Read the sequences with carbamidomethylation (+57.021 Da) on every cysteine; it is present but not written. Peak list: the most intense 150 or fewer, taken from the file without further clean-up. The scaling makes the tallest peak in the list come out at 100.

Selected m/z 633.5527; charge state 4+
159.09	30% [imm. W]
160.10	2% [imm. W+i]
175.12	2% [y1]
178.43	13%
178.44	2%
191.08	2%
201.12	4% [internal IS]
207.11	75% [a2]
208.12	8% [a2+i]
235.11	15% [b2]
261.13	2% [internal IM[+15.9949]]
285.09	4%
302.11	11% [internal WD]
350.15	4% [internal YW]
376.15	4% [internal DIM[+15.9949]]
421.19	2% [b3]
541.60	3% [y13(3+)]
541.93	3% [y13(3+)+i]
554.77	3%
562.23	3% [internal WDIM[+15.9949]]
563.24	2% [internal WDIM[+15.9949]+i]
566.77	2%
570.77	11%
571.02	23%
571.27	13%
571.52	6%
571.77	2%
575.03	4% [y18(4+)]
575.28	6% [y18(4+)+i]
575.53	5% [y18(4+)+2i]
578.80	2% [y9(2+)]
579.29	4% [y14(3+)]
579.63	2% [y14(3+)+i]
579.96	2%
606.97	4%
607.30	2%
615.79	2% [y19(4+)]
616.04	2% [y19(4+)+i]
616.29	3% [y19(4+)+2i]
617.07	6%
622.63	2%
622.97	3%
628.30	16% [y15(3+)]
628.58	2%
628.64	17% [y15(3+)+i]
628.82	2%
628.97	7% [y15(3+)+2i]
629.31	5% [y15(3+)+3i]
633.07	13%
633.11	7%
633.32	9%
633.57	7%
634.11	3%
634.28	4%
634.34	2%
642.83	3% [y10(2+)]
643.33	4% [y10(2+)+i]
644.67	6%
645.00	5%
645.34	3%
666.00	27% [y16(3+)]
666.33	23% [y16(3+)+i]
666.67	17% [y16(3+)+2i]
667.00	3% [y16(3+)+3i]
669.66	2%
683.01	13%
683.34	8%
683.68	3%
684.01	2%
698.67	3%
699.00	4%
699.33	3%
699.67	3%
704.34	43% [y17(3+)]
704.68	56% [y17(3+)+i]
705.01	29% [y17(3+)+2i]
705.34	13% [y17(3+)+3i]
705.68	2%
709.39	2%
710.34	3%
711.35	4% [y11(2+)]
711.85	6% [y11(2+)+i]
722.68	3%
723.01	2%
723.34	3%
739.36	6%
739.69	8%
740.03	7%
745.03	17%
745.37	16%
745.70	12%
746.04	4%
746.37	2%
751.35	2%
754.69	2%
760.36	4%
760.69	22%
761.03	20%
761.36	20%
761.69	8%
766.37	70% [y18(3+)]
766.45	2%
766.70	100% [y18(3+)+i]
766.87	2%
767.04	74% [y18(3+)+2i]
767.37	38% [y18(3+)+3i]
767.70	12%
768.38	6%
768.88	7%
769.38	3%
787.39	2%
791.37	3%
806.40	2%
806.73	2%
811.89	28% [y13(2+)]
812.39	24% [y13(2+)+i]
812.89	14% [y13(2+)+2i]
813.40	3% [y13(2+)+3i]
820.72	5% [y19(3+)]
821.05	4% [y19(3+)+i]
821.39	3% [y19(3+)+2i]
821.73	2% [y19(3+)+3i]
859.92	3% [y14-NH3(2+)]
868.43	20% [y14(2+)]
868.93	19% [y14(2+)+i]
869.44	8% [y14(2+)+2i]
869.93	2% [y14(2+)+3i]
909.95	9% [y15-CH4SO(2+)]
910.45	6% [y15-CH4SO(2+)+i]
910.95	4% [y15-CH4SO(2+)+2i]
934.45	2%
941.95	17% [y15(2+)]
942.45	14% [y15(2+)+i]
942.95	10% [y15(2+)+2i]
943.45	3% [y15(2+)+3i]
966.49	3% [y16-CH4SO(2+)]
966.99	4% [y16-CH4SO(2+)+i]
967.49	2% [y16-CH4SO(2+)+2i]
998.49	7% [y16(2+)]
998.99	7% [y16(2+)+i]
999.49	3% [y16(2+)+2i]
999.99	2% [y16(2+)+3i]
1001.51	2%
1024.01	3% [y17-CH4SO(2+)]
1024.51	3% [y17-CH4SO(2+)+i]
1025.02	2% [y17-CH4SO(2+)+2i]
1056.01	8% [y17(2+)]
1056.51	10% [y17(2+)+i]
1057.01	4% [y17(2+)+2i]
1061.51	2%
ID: AYWDIM[+15.9949]ISNHQNSNRYLYAR [secure, 99%]
Mods: oxidation on M6 | Precursor error: +0.2 ppm | Organism: Homo sapiens | Order taken from the database: S8-N9, N12-A19

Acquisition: Sample source (organism): Homo sapiens. Immunoprecipitated proteins in 2 M urea, reduced with DTT, alkylated with iodoacetamide, digested with LysC then trypsin, C18 desalted. Label-free nanoLC 80 min gradient on Orbitrap Fusion Lumos. The sample: material: synovial fluid, immunoprecipitated; clinical group: rheumatoid arthritis. The digest was prepared with trypsin. MS instrument: Orbitrap Fusion Lumos | fragmentation: HCD.